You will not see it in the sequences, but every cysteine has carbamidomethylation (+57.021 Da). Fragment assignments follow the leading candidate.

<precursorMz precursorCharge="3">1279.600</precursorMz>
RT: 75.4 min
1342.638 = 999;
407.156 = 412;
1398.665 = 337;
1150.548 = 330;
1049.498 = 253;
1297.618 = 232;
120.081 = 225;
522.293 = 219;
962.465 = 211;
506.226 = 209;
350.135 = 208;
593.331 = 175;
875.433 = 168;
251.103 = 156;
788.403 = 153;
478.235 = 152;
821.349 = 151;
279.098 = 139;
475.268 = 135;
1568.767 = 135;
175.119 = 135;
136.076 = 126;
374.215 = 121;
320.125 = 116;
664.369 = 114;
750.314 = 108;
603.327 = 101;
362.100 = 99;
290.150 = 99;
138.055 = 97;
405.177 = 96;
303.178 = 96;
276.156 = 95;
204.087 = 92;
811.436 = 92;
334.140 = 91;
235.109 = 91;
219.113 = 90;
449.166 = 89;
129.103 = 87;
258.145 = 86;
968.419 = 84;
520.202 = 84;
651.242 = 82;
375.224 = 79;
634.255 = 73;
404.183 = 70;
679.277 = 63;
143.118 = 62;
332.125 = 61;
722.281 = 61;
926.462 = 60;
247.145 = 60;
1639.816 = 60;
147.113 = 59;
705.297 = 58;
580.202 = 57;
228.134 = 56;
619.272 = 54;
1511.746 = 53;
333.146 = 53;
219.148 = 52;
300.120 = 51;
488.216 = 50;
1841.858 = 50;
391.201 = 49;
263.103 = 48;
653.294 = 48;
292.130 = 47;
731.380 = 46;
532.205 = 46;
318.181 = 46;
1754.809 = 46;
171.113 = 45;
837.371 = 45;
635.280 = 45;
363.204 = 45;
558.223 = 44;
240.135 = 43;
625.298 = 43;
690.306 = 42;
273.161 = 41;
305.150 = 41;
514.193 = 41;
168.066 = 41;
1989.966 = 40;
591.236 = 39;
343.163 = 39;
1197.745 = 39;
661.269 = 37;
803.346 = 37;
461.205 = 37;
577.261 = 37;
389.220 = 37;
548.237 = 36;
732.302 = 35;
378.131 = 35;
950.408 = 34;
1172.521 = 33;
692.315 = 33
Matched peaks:
120.08 → imm. F
136.08 → imm. Y
143.12 → imm. K(ac)
175.12 → y1
228.13 → internal AGV
240.14 → b2-H2O
258.15 → b2
292.13 → internal YAG
303.18 → y2
343.16 → internal GK[+42.0106]D
350.14 → internal DYA
374.22 → y3
391.20 → internal YAGV
407.16 → internal DYAG
506.23 → internal GK[+42.0106]DY
603.33 → y5
731.38 → y6
788.40 → y7
875.43 → y8
962.47 → y9
1049.50 → y10
1150.55 → y11
1297.62 → y12
1398.67 → y13
1511.75 → y14
1568.77 → y15
1639.82 → y16
1841.86 → y18
Call: EKADIGCTPGSGK[+42.0106]DYAGVFSDAGLTFTSSSGQQTAQR
P(correct): 95%
Other possibilities: n/a
Modified residues: acetylation on K13
Chemical formula: C161H250N46O61S
Explained intensity: 40%
From protein: Complement C3 (C3, P01024)
Species: Homo sapiens
Precursor neutral mass: 3835.778 Da
Residues the ladder does not order: E1-K2, A3-F19, S20-D21, Q33-T34

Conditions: The sample was taken from Homo sapiens. Conditions of this sample: material: PBMC culture supernatant; treatment: inflammatory stimulation plus dexamethasone; method: Q Exactive LC-MS/MS. Note that fragmentation was by HCD.